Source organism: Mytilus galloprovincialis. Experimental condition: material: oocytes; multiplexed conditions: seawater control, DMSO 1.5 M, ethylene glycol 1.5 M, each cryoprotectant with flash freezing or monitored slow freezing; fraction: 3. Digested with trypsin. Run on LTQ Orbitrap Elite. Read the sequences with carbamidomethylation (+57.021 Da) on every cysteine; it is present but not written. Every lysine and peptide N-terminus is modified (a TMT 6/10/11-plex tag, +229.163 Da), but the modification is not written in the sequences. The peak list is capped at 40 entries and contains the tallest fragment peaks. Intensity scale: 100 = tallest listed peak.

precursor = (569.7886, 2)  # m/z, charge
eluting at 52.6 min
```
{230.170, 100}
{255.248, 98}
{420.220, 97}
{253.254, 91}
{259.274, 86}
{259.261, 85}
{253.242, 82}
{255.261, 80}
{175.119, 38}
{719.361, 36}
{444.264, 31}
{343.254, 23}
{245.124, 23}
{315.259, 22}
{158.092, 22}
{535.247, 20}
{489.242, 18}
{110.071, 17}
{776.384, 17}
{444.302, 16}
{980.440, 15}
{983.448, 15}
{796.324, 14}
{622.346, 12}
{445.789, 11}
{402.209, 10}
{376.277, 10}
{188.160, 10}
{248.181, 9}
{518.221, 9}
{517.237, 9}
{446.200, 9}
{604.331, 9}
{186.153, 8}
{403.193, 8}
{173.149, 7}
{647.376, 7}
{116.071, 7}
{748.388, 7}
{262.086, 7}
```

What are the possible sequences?
ITCN[Deamidated]GTSR, probability 0.99

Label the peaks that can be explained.
y1-NH3 158.092 | y1 175.119 | tag ion 230.170 | y2-NH3 245.124 | a1 315.259 | b1 343.254 | y4-H2O 402.209 | y4-NH3 403.193 | y4 420.220 | b2 444.302 | y5-H2O 517.237 | y5-NH3 518.221 | y5 535.247 | b3 604.331 | b4 719.361 | a5 748.388 | b5 776.384 | y7 796.324

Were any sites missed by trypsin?
No.

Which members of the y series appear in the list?
y1, y4, y5 and y7.